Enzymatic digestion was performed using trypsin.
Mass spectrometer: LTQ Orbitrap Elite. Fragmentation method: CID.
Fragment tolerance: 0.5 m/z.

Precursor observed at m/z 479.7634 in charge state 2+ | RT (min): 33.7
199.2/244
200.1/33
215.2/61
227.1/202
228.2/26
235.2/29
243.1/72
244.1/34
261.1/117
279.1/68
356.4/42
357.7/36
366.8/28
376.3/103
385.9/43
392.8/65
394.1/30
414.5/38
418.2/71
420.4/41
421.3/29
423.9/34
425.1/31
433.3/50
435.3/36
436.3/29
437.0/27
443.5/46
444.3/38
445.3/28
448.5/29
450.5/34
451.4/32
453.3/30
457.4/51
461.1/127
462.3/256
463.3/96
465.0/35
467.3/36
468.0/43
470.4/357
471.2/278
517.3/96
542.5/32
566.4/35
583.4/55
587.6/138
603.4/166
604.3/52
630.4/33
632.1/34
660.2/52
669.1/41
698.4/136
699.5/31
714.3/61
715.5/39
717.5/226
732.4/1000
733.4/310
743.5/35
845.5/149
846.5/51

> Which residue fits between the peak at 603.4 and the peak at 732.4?
Gap 129.0: glutamate (E), residue mass 129.0.

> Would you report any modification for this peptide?
No, none.

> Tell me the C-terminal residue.
The residue is lysine (K).

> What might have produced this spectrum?
ILENIDNK
Match probability: 99%
Not ruled out: nothing close

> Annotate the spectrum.
199.2	a2
227.1	b2
261.1	y2
356.4	b3
376.3	y3
453.3	b4-17
566.4	b5-17
583.4	b5
603.4	y5
604.3	y5 isotope
698.4	b6
699.5	b6 isotope
732.4	y6
733.4	y6 isotope
845.5	y7
846.5	y7 isotope

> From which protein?
Quinolinate synthase (nadA, Q185P4), residues 134 to 141.

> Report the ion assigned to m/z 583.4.
The annotation at m/z 583.4 is b5, which stands for the first 5 residues (ILENI), charge 1+.

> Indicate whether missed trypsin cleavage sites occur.
The peptide contains none.

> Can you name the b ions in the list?
b2, b3, b5 and b6.